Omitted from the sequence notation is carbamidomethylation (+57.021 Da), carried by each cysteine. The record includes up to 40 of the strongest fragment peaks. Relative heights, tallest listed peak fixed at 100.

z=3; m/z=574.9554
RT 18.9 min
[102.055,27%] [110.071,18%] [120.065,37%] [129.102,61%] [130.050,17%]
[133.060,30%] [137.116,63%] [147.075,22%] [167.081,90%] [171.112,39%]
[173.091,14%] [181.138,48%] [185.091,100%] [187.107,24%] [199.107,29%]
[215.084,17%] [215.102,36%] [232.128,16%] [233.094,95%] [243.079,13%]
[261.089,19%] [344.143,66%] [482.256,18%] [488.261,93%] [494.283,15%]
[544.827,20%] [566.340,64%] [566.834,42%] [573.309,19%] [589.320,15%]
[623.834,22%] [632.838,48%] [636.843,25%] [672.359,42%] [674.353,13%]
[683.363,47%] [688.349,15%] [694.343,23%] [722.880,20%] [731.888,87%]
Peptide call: EMPTSGSKEKTKVEAT
Confidence: probable, 90%
Modifications: none
Monoisotopic mass: 1721.8506 Da
Precursor mass error: -3.6 ppm
Share of listed intensity explained: 37%
Bond coverage: 5 of 15
Source protein: Bifunctional glutamate/proline--tRNA ligase (EPRS1, P07814)
Residues: 709-724
Observed mass: 1721.844 Da
Order not shown by the fragments: E1-M2, G6-A15
Peak labels:
- 233.094: a_2
- 488.261: y_14^3+
- 731.888: y_14^2+
- 632.838: y_12^2+
- 683.363: y_13^2+
- 120.065: y_1
- 102.055: a_1
- 623.834: y_12-H2O^2+
- 722.880: y_14-H2O^2+
- 261.089: b_2
- 589.320: y_11^2+
- 173.091: y_2-H2O
- 674.353: y_13-H2O^2+
- 243.079: b_2-H2O

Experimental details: Sample from Homo sapiens. Recorded for this sample: material: cell lysate; method: SILAC, Q Exactive; silac pair: MCF-10A vs MCF-7. How were the ions fragmented? By HCD.